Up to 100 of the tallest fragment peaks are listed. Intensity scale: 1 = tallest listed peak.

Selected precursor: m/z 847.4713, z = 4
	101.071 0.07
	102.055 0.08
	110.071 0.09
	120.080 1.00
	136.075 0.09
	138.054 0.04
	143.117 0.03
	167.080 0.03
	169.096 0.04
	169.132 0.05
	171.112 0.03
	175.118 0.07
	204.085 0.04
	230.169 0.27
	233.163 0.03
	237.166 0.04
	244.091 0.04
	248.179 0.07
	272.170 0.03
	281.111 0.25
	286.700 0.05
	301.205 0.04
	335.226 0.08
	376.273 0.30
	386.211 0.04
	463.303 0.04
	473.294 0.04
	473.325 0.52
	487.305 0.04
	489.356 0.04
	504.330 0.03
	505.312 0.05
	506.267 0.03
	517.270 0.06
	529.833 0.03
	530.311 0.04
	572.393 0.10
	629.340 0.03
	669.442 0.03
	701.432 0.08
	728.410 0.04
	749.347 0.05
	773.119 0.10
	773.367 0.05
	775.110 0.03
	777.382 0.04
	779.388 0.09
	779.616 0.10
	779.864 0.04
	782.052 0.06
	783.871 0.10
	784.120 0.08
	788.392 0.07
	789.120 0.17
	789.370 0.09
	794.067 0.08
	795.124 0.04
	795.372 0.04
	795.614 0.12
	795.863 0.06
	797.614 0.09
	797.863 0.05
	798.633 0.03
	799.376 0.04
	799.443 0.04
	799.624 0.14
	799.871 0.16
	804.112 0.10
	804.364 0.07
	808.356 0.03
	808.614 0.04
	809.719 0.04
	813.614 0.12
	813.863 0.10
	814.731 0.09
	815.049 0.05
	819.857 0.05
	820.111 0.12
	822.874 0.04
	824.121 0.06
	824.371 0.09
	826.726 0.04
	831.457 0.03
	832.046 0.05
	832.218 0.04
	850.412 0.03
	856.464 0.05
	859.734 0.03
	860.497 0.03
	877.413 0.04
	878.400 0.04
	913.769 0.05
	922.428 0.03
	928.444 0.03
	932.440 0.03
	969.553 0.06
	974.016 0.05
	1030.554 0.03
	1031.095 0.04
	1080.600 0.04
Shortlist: {"[TMT6plex]-EAQAVAGLPK[TMT6plex]NS[Phospho]LELVQDQGVEVPK[TMT6plex]": "99%"}
Mods: a TMT 6/10/11-plex tag on the N-terminus, a TMT 6/10/11-plex tag on K10, phosphorylation on S12 and a TMT 6/10/11-plex tag on K25
Molecular formula: C138[13C]12H252N34[15N]3O48P
Theoretical neutral mass: 3385.8467 Da
Mass error: +2.8 ppm
Intensity explained: 24%
Bonds covered: 11 of 24
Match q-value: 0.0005
Neutral mass: 3385.856 Da
Residues whose order the peaks leave open: E1-A4, P9-E14, V16-V21
Peak assignments:
imm. Q: 101.071
imm. E: 102.055
whole tag: 230.169
y2 2+: 237.166
y3 2+: 286.700
y1: 376.273
y2: 473.325
a3: 530.311
y3: 572.393
b4: 629.340
y4: 701.432
b5: 728.410
b6: 799.443
b7: 856.464
b13-H3PO4 2+: 860.497
b8: 969.553
b14 2+: 974.016
b15 2+: 1030.554
b16-H3PO4 2+: 1031.095

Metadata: Taxonomy: Danio rerio. Conditions of this sample: material: liver; extract: IMAC phosphopeptide enrichment; tmt mix: wild type and elovl6 knockout livers. Enzymatic digestion was performed using trypsin. Acquired on Q Exactive Plus with HCD.